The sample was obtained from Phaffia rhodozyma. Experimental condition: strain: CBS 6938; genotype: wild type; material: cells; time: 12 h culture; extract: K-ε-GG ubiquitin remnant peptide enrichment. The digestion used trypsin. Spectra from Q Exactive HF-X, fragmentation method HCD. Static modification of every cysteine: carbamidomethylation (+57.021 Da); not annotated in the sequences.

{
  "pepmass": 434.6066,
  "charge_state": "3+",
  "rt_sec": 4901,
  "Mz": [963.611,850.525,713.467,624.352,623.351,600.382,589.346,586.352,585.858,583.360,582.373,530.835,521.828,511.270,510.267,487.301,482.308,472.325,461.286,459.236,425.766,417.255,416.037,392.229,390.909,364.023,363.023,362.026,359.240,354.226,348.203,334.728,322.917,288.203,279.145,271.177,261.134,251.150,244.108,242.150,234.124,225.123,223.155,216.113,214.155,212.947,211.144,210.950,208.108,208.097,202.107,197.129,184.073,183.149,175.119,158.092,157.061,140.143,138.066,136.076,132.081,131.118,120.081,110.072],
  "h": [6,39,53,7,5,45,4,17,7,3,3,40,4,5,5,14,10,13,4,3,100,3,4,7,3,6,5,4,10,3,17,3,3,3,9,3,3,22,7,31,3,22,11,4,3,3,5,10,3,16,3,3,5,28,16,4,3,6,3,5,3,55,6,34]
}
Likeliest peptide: LQPIHLQLALR
How sure: confident
PTMs: none; Calculated monoisotopic mass: 1300.7979 Da; Precursor error: +0.0 ppm; Order not shown by the fragments: L1-Q2
Fragment ions: 110.072: imm. H, 158.092: y1-17, 175.119: y1, 183.149: int(PI-28), 211.144: int(PI), 214.155: a2, 223.155: int(IH-28), 225.123: b2-17, 242.150: b2, 251.150: int(IH), 271.177: y2-17, 288.203: y2, 348.203: int(PIH), 354.226: y9^3, 359.240: y3, 417.255: y7-17^2, 425.766: y7^2, 461.286: int(PIHL), 472.325: y4, 482.308: y8^2, 530.835: y9^2, 583.360: y5-17, 586.352: y10-17^2, 589.346: b5, 600.382: y5, 713.467: y6, 850.525: y7, 963.611: y8